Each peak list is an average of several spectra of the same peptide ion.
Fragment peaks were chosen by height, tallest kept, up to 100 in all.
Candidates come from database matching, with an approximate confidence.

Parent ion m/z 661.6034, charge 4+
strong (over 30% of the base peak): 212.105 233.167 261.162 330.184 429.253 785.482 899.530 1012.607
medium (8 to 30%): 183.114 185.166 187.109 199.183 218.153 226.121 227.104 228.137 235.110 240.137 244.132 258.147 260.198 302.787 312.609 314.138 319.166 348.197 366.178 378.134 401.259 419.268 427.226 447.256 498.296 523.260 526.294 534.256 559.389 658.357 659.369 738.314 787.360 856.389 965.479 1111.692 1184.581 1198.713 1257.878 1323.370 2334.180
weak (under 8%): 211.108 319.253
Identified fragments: 260.198 (y2 +IK); 559.389 (y5 +SLV); 785.482 (y7 +PE); 899.530 (y8 +N); 1012.607 (y9 +I); 1111.692 (y10 +V); 1198.713 (y11 +S); 261.162 (b2 +LF); 348.197 (b3 +S); 447.256 (b4 +V); 498.296 (y9-NH3^2+); 330.184 (b3-H2O); 429.253 (b4-H2O); 526.294 (b5-H2O); 233.167 (a2); 419.268 (a4); 187.109 (internal-SV); 212.105 (internal-NP); 226.121 (internal-PGA); 227.104 (internal-PE); 228.137 (internal-IN); 235.110 (internal-FS); 314.138 (internal-PES); 378.134 (internal-DDF); 427.226 (internal-PESL)
Top hit: LFSVPN[+0.9840]PGAADDFLSVINPESLVIK (confidence 90%)
Mods: deamidation on N6 | Formula: C122H191N27O38 | Intensity explained: 65% | Bonds covered: 10 of 24 | Protein match: Glutamine--tRNA ligase (glnS, P00962) | Protein positions: 476-500 | Species: Escherichia coli

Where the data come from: Taxon: Escherichia coli. Fragmentation: HCD.